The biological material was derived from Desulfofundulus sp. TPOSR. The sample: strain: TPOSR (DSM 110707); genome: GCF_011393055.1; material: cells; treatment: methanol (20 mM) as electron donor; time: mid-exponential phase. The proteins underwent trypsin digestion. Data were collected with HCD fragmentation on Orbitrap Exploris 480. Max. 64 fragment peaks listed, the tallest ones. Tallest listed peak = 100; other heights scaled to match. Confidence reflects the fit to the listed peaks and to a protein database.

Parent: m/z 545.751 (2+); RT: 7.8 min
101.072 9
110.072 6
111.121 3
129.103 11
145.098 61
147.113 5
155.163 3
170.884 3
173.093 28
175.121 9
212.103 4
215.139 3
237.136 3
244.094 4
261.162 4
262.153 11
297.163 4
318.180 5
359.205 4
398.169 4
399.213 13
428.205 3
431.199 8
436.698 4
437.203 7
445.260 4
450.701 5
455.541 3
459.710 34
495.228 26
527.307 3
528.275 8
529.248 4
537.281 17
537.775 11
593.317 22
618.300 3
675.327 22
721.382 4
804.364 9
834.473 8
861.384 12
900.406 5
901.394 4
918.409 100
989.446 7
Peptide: TAGGEEFHSR (near certain, 99%)
Monoisotopic mass: 1089.4839 Da
Matched intensity: 72%
Backbone bonds with an ion: 8 of 9
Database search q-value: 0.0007
Source protein: Alkyl hydroperoxide reductase subunit F (SAMN02745219_00115, A0A1M6AE77)
Location: 99-108
Residues whose order the peaks leave open: E6-F7
Assignments:
y1	175.121
y2	262.153
y3	399.213
y5	675.327
y6	804.364
y7	861.384
y7^2	431.199
y8	918.409
y8^2	459.710
y9	989.446
y9^2	495.228
b2	173.093
y4-H2O	528.275
y4-NH3	529.248
y8-H2O	900.406
y8-NH3	901.394
y8-H2O^2	450.701
b3-H2O	212.103
b5-H2O	398.169
a2	145.098
internal GGE	244.094
immonium H	110.072